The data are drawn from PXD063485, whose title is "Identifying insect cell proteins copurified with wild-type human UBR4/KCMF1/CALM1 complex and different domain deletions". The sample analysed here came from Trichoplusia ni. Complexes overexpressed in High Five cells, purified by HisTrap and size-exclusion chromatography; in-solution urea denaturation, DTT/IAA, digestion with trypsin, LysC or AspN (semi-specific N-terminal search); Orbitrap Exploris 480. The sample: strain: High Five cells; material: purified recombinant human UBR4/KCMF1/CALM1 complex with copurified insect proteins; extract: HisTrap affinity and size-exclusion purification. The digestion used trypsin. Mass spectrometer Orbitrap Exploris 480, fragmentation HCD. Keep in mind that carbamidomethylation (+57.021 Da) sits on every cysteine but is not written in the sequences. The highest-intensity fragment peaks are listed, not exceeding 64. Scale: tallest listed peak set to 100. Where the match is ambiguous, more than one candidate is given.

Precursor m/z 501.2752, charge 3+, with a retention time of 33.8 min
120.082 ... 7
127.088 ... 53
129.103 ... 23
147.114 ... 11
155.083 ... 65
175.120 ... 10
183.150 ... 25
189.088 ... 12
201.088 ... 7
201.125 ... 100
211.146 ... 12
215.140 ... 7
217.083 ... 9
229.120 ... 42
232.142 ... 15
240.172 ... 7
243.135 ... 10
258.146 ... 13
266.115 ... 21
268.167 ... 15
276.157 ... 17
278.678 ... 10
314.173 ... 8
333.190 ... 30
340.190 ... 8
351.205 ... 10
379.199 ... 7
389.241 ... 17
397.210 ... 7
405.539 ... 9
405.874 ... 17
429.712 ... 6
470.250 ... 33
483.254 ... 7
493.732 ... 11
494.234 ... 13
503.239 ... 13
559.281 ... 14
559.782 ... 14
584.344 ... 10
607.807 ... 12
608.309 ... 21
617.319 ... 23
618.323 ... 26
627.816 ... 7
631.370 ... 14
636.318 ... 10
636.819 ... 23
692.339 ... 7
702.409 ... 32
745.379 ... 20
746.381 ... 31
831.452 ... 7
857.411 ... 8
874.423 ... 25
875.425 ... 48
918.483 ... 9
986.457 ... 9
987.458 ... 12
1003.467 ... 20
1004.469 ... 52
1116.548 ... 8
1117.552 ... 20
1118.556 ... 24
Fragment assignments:
147.11  y(1)
276.16  y(2)
389.24  y(3)
631.37  y(5)
702.41  y(6)
831.45  y(7)
918.48  y(8)
584.34  b(6)
129.10  y(1)-H2O
258.15  y(2)-H2O
Assignment: LKADGVSEAEIIEK (90%)
Calculated monoisotopic mass: 1500.8035 Da | Matched intensity: 13% | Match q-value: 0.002 | Protein's organism: Trichoplusia ni | Precursor neutral mass: 1500.804 Da